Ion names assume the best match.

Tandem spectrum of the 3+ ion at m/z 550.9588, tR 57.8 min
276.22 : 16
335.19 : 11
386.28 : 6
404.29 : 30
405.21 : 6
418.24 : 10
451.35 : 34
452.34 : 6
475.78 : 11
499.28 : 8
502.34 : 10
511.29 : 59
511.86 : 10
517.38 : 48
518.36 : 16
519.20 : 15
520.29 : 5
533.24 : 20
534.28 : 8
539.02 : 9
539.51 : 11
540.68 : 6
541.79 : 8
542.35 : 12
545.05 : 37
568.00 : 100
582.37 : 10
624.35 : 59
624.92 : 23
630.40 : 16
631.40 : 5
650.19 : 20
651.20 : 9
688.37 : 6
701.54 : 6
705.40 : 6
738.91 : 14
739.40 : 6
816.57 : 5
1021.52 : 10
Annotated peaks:
568.00	b9++
511.29	b8++
624.35	b10++
517.38	y4
545.05	prec-H2O+++
404.29	y3
630.40	y5
276.22	y2
518.36	y4 isotope
738.91	b12++
475.78	b7++
1021.52	b8
418.24	b6++
499.28	y4-H2O
701.54	y6
386.28	y3-H2O
405.21	y3 isotope
816.57	y7
Best candidate: (tmtpro)-TDAGGEDAILQTR - 99%
Monoisotopic mass: 1649.8545 Da
Mass error: +0.0 ppm
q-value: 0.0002
Source protein: Ubiquitin-like-conjugating enzyme ATG3 (ATG3, Q9NT62)
Neutral mass: 1649.855 Da
Residues whose order the peaks leave open: T1-E6

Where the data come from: This one is from Homo sapiens. Experimental condition: material: cultured cells; extract: OOPS interface (RNA-bound proteins); mixed conditions: mesothelioma patient-derived cell lines 7T, 8T, 13T and healthy primary control cells. The peptides come from proteins digested with trypsin. Instrument and fragmentation method: Orbitrap Fusion Lumos, CID. The fragment scans are low resolution (about ±0.5 m/z).